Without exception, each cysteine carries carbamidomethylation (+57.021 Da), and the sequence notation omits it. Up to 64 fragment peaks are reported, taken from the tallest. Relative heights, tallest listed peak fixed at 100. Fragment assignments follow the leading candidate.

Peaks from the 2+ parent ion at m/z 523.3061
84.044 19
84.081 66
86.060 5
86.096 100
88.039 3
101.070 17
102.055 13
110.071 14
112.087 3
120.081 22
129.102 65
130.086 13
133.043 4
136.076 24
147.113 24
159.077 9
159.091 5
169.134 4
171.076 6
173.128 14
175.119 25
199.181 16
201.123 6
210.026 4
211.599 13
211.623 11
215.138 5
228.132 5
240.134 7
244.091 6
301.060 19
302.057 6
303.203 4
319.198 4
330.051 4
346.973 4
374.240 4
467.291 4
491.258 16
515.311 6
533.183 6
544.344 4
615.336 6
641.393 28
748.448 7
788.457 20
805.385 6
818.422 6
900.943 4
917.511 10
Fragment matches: 147.113 [y1+ +K]; 303.203 [y3+ +GV]; 374.240 [y4+ +A]; 544.344 [y6+ +GL]; 641.393 [y7+ +P]; 788.457 [y8+ +F]; 917.511 [y9+ +E]; 129.102 [y1-H2O+]; 130.086 [y1-NH3+]; 240.134 [b2-H2O+]; 228.132 [internal AGV]; 84.044 [imm E-H2O]; 84.081 [imm K-NH3]; 86.096 [imm L/I]; 102.055 [imm E]; 120.081 [imm F]
Hits:
1. KEFPGLAGVK (0.99)
PTMs: none
Chemical formula: C49H80N12O13
Theoretical neutral mass: 1044.5968 Da
Mass error: +0.8 ppm
Bonds covered: 7 of 9
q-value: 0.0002
Organism: Homo sapiens

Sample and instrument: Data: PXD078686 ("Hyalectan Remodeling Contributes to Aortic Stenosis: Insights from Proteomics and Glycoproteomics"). The analysed material came from Homo sapiens. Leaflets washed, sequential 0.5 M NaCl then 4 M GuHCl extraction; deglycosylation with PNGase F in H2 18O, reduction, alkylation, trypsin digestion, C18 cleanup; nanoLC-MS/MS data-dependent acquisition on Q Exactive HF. Experimental condition: material: aortic valve leaflet; extract: 4 M guanidine hydrochloride extract (core matrisome), deglycosylated. The protein sample was treated with trypsin for digestion. Setup: Q Exactive HF, HCD.